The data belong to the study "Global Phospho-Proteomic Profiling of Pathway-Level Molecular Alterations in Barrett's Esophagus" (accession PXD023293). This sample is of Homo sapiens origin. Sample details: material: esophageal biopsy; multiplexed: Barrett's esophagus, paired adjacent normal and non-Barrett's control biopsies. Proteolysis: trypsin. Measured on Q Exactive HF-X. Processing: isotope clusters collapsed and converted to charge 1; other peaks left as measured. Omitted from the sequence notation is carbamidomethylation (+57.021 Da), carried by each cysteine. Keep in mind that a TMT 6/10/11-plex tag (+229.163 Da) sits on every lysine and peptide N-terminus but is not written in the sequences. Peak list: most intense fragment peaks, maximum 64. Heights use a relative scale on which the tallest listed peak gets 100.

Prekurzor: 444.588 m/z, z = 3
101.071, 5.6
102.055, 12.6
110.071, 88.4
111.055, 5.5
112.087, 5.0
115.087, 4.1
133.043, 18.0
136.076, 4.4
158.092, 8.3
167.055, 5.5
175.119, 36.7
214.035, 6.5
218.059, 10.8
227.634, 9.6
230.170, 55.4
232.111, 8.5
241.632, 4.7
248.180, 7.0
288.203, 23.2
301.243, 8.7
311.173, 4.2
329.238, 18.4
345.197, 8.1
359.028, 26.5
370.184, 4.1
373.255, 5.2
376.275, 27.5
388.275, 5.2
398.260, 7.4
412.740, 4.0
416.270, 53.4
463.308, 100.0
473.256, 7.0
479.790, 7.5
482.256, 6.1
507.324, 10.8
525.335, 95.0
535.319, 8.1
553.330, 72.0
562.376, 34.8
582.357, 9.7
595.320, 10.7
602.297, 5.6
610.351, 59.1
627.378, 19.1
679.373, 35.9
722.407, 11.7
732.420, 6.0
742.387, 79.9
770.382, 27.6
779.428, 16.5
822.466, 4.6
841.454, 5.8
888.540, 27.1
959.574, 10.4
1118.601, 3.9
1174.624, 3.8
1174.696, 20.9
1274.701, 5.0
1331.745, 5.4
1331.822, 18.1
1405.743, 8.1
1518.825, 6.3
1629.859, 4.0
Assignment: VSHGCVSK (prob. 99%)
Modifications: only the fixed ones; Formula: C51[13C]8H100N14[15N]2O16S; Explained intensity: 66%; Cleavages seen: 7 of 7; Observed mass: 1330.742 Da; Order taken from the database: none
Assigned peaks:
  376.28 y(1)
  463.31 y(2)
  562.38 y(3)
  722.41 y(4)
  779.43 y(5)
  329.24 b(1)
  416.27 b(2)
  553.33 b(3)
  610.35 b(4)
  770.38 b(5)
  398.26 b(2)-18
  535.32 b(3)-18
  301.24 a(1)
  388.28 a(2)
  525.34 a(3)
  582.36 a(4)
  742.39 a(5)
  1331.75 p
  218.06 internal GC
  110.07 imm H
  133.04 imm C(cam)
  230.17 tag ion